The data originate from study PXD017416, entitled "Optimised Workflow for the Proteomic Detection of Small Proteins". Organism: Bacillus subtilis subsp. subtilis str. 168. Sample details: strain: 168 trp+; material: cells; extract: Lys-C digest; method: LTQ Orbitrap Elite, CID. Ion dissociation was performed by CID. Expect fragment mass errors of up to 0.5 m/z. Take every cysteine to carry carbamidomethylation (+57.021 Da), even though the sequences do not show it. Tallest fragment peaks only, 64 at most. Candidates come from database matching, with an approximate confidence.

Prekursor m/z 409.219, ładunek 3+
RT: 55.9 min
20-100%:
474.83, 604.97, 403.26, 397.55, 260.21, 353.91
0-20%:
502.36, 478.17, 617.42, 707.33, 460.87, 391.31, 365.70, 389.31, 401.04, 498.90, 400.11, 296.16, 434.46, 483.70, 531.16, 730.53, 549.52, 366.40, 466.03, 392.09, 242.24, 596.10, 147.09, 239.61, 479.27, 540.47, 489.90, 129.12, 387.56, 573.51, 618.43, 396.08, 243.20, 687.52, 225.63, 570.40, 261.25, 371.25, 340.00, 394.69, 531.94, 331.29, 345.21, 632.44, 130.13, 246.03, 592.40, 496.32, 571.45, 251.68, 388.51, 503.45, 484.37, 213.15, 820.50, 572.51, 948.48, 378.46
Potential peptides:
1) QTEHLDLELK (near certain, 99%)
Chemical formula: C53H88N14O19; Monoisotopic mass: 1224.6350 Da; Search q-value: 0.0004; Neutral mass: 1224.635 Da
Peak assignments: {"147.09": "y_1", "260.21": "y_2", "389.31": "y_3", "502.36": "y_4", "617.42": "y_5", "730.53": "y_6", "365.70": "y_6++", "434.46": "y_7++", "498.90": "y_8++", "549.52": "y_9++", "496.32": "b_4", "129.12": "y_1-H2O", "242.24": "y_2-H2O", "371.25": "y_3-H2O", "213.15": "b_2-NH3", "478.17": "b_4-H2O", "707.33": "b_6-NH3", "353.91": "b_6-H2O++", "948.48": "b_8-H2O", "474.83": "b_8-H2O++", "331.29": "a_3", "403.26": "precursor-H2O+++", "503.45": "y_4 isotope", "618.43": "y_5 isotope"}